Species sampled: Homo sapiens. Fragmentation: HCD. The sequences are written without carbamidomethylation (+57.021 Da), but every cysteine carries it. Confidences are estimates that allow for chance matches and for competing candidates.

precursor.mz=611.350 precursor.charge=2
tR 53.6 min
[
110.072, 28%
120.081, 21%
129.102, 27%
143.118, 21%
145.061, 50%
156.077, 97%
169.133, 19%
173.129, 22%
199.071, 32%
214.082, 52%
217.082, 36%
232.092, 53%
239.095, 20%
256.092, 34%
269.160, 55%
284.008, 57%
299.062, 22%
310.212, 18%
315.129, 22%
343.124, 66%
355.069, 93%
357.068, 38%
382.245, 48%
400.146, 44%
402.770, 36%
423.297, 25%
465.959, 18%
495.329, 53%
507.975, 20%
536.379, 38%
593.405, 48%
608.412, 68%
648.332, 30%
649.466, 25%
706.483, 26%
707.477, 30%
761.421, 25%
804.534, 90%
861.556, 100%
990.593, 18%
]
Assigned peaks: 156.077 -> y1 +H, 269.160 -> y2 +L, 382.245 -> y3 +L, 495.329 -> y4 +L, 608.412 -> y5 +L, 707.477 -> y6 +V, 804.534 -> y7 +P, 402.770 -> y7++, 861.556 -> y8 +G, 990.593 -> y9 +E, 145.061 -> b2 +SG, 232.092 -> b3 +S, 214.082 -> b3-H2O, 343.124 -> b4-H2O, 400.146 -> b5-H2O, 199.071 -> int. SE-H2O, 217.082 -> int. SE, 310.212 -> int. PVL, 423.297 -> int. PVLL, 536.379 -> int. PVLLL, 649.466 -> int. PVLLLL, 110.072 -> immonium H
Candidate: SGSEGPVLLLLH 90%
Modifications: none | Explained intensity: 65% | Bonds covered: 10 of 11 | From protein: Protein phosphatase methylesterase 1 (PPME1, Q9Y570) | Location: 72-83 | Protein's organism: Homo sapiens | Measured neutral mass: 1220.685 Da